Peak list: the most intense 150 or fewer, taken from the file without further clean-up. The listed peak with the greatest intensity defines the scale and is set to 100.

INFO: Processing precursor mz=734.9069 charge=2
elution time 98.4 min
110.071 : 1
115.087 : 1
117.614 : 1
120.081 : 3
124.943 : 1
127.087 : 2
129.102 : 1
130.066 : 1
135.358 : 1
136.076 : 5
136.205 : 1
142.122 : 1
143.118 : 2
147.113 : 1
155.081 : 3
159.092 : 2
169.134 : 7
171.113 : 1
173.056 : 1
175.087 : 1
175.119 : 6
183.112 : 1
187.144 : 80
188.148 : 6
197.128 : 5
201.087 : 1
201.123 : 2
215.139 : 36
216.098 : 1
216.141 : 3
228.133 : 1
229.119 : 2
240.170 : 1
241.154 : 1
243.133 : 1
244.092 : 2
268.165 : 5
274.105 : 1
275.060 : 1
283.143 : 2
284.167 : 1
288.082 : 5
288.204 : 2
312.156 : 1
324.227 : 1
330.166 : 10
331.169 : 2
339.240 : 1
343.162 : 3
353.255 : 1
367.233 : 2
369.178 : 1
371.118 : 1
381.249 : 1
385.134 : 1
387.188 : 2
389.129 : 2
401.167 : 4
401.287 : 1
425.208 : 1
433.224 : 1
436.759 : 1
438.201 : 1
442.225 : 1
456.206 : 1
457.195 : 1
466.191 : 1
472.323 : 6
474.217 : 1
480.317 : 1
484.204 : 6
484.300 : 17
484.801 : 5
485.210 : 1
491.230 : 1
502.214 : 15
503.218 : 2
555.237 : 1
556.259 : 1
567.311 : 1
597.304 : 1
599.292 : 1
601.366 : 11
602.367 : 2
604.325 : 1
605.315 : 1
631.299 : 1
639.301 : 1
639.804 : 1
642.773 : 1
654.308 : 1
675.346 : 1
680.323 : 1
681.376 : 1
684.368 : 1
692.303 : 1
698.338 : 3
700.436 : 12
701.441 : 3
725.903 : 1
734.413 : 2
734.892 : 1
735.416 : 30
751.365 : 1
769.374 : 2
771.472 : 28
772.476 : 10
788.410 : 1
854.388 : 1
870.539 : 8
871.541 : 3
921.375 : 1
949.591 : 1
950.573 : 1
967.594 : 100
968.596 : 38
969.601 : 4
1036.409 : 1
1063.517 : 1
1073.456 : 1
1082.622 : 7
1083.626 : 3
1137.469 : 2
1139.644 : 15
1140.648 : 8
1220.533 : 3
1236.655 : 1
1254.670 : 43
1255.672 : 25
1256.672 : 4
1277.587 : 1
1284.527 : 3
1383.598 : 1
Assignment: TLDGDPVAVEALLR, probability 99%
Formula: C64H109N17O22; Mass error: +4.0 ppm; Intensity explained: 82%; Measured neutral mass: 1467.799 Da
Peaks accounted for: 143.12 = internal VA-CO | 171.11 = internal VA | 173.06 = internal DG | 175.12 = y1 | 187.14 = a2 | 188.15 = a2 M+1 | 197.13 = b2-H2O | 201.09 = internal EA | 201.12 = internal LD-CO | 215.14 = b2 | 216.14 = b2 M+1 | 229.12 = internal LD | 268.17 = internal PVA | 288.08 = internal DGD | 288.20 = y2 | 312.16 = b3-H2O | 330.17 = b3 | 331.17 = b3 M+1 | 367.23 = internal PVAV | 369.18 = b4-H2O | 385.13 = internal DGDP | 387.19 = b4 | 401.17 = internal LDGD | 401.29 = y3 | 472.32 = y4 | 474.22 = a5 | 484.20 = b5-H2O | 484.30 = y9^2 | 484.80 = y9^2 M+1 | 485.21 = b5-H2O M+1 | 502.21 = b5 | 503.22 = b5 M+1 | 567.31 = internal PVAVEA | 601.37 = y5 | 602.37 = y5 M+1 | 680.32 = b7-H2O | 698.34 = b7 | 700.44 = y6 | 701.44 = y6 M+1 | 725.90 = precursor-H2O^2 | 751.37 = b8-H2O | 769.37 = b8 | 771.47 = y7 | 772.48 = y7 M+1 | 870.54 = y8 | 871.54 = y8 M+1 | 949.59 = y9-H2O | 950.57 = y9-NH3 | 967.59 = y9 | 968.60 = y9 M+1 | 969.60 = y9 M+2 | 1082.62 = y10 | 1083.63 = y10 M+1 | 1139.64 = y11 | 1140.65 = y11 M+1 | 1236.66 = y12-H2O | 1254.67 = y12 | 1255.67 = y12 M+1 | 1256.67 = y12 M+2

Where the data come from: Species: Rattus norvegicus. Conditions of this sample: strain: BXH6 recombinant inbred; material: liver; genotype: Tuft1 nonsense mutant. Proteins were proteolysed with trypsin. Instrument and fragmentation method: Orbitrap Exploris 480, HCD.